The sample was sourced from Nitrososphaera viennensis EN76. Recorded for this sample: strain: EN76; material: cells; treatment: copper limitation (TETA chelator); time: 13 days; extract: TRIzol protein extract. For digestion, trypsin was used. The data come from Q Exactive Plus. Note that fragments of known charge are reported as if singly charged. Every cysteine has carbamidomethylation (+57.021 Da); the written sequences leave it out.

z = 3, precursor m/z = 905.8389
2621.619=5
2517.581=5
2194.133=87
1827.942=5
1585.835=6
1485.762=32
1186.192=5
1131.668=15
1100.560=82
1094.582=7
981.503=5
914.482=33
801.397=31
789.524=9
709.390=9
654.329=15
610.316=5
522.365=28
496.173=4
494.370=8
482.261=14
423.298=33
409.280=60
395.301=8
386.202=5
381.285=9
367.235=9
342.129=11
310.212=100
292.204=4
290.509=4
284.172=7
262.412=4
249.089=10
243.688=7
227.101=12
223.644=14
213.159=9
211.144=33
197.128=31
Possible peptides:
  IPVIVPGIVDGAVGSQIWLFNQQHK	99%
Calculated monoisotopic mass: 2714.4908 Da
Matched intensity: 84%
Cleavages seen: 12 of 24
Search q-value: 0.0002
Protein: Deoxyhypusine synthase (dys2, A0A060HJS1)
Location: 192-216
Order taken from the database: I1-P2, P6-I8, V9-A12, G14-I17, N21-Q23, H24-K25
Ion assignments:
2621.619=5 (n/a)
2517.581=5 (n/a)
2194.133=87 (y20)
1827.942=5 (n/a)
1585.835=6 (n/a)
1485.762=32 (y12)
1186.192=5 (n/a)
1131.668=15 (b12)
1100.560=82 (y8)
1094.582=7 (n/a)
981.503=5 (n/a)
914.482=33 (y7)
801.397=31 (y6)
789.524=9 (b8)
709.390=9 (n/a)
654.329=15 (y5)
610.316=5 (n/a)
522.365=28 (b5)
496.173=4 (n/a)
494.370=8 (a5)
482.261=14 (internal-PGIVD)
423.298=33 (b4)
409.280=60 (internal-PVIV)
395.301=8 (a4)
386.202=5 (internal-GSQI)
381.285=9 (n/a)
367.235=9 (internal-IVPG)
342.129=11 (n/a)
310.212=100 (b3)
292.204=4 (b3-H2O)
290.509=4 (n/a)
284.172=7 (y2)
262.412=4 (n/a)
249.089=10 (n/a)
243.688=7 (n/a)
227.101=12 (n/a)
223.644=14 (n/a)
213.159=9 (internal-VI)
211.144=33 (b2)
197.128=31 (internal-PV)